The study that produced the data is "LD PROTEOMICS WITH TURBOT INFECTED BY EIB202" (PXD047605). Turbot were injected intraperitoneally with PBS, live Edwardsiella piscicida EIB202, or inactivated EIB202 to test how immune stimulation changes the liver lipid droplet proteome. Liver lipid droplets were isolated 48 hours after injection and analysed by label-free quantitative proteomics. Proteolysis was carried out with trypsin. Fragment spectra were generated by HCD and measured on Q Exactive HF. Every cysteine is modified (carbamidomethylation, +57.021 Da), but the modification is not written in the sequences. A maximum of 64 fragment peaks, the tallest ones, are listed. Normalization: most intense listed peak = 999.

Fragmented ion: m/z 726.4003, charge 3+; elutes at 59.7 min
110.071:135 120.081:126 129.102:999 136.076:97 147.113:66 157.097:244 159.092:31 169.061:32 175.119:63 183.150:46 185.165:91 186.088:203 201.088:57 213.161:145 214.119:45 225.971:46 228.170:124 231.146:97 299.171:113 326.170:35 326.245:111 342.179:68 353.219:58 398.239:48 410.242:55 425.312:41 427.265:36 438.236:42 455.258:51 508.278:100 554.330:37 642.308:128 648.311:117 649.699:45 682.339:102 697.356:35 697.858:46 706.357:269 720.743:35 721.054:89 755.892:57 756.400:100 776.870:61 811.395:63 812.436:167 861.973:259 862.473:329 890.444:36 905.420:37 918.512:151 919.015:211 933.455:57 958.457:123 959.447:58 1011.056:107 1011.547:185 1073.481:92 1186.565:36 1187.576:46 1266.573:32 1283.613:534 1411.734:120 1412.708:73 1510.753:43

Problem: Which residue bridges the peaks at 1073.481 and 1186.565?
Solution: The spacing of 113.084 matches leucine or isoleucine (L/I), whose residue mass is 113.084.

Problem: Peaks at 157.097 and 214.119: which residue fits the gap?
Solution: A residue mass of 57.021, that of glycine (G), matches the observed gap of 57.022.

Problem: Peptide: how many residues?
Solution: Its length is 20 residues.

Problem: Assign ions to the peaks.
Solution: 147.113: y1; 508.278: y4; 682.339: y6; 811.395: y7; 958.457: y8; 1073.481: y9; 1186.565: y10; 1283.613: y11; 642.308: y11++; 1411.734: y12; 706.357: y12++; 1510.753: y13; 755.892: y13++; 812.436: y14++; 861.973: y15++; 918.512: y16++; 1011.056: y18++; 157.097: b2; 214.119: b3; 342.179: b4; 455.258: b5; 554.330: b6; 1266.573: y11-NH3; 697.356: y12-H2O++; 697.858: y12-NH3++; 438.236: b5-NH3; 129.102: a2; 427.265: a5; 185.165: LV-CO internal; 186.088: GQ internal; 213.161: LV internal; 228.170: VK internal; 299.171: GQL internal; 326.170: PLD internal; 326.245: LVL internal; 398.239: VGQL internal; 425.312: LVLV internal; 120.081: imm(F); 136.076: imm(Y); 756.400: y13++ isotope; 862.473: y15++ isotope; 919.015: y16++ isotope; 1187.576: y10 isotope

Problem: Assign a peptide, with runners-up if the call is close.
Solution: GVGQLVLVKPLDFESSPTYK (very high)